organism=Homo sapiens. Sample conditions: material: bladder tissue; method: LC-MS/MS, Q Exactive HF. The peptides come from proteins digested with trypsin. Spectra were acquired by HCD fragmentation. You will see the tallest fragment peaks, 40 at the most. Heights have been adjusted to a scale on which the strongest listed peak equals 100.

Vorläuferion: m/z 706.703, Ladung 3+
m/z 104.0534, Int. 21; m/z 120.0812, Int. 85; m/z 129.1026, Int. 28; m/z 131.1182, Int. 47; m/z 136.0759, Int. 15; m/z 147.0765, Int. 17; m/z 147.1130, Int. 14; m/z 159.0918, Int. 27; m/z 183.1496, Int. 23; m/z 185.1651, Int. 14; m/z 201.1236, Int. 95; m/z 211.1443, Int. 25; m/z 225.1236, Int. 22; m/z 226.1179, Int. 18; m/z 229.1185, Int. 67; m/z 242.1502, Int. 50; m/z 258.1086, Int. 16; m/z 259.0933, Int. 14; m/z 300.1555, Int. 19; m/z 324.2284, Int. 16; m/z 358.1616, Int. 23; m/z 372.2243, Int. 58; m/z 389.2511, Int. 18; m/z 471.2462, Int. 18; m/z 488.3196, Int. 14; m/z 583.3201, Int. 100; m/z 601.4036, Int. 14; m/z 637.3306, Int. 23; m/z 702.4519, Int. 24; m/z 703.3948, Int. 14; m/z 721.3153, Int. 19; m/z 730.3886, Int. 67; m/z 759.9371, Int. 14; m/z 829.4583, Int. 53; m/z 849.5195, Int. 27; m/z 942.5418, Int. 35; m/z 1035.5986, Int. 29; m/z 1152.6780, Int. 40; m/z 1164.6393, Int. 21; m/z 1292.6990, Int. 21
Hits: {"DLATEGTMFPLLVFPNPQK": 0.99}
Mods: none; Calculated monoisotopic mass: 2117.0867 Da; Explained intensity: 60%; Precursor neutral mass: 2117.087 Da; Residues whose order the peaks leave open: D1-L2, T4-F9, P10-L11, P15-N16, P17-Q18
Fragment ions:
104.0534 → Imm-M
120.0812 → Imm-F
129.1026 → y1-H2O
147.1130 → y1
183.1496 → internal PL-CO
201.1236 → a2
211.1443 → internal PL
226.1179 → internal PQ
229.1185 → b2
300.1555 → b3
324.2284 → internal PLL
372.2243 → y3
583.3201 → y5
730.3886 → y6
829.4583 → y7
942.5418 → y8
1152.6780 → y10
Probable second peptide in the scan: LQEEVLIQEWFTLVNKK, 3+, precursor 706.39. Ions: b2 242.1502, y3 389.2511, y4 488.3196, y5 601.4036, y6 702.4519, y7 849.5195, y8 1035.5986, y9 1164.6393, y10 1292.6990